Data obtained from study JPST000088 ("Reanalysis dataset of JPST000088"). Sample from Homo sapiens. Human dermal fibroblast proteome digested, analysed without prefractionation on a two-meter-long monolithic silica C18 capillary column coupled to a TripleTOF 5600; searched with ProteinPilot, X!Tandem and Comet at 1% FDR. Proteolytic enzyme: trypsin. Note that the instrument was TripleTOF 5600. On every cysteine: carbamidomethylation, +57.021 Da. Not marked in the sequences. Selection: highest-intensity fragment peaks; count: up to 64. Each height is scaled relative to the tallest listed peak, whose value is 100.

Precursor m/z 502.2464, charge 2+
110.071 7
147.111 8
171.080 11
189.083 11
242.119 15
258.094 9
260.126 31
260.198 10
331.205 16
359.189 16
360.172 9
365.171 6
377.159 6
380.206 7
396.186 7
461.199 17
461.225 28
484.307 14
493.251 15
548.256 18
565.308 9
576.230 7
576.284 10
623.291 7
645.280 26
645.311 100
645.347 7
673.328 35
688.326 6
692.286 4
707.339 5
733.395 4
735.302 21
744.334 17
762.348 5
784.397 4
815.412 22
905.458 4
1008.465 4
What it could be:
1. TSAVPSPCGK	0.99
Mods: only the fixed ones; Calculated monoisotopic mass: 1002.4804 Da; Share of listed intensity explained: 51%; Bonds covered: 6 of 9; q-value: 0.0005; Protein: Very long-chain specific acyl-CoA dehydrogenase, mitochondrial (ACADVL, P49748); Neutral mass: 1002.478 Da
Identified fragments: 147.111 -> y1; 171.080 -> b2-H2O; 189.083 -> b2; 242.119 -> b3-H2O; 258.094 -> int PC; 260.126 -> b3; 359.189 -> b4; 461.225 -> y4; 493.251 -> p-H2O²⁺; 548.256 -> y5; 645.311 -> y6; 815.412 -> y8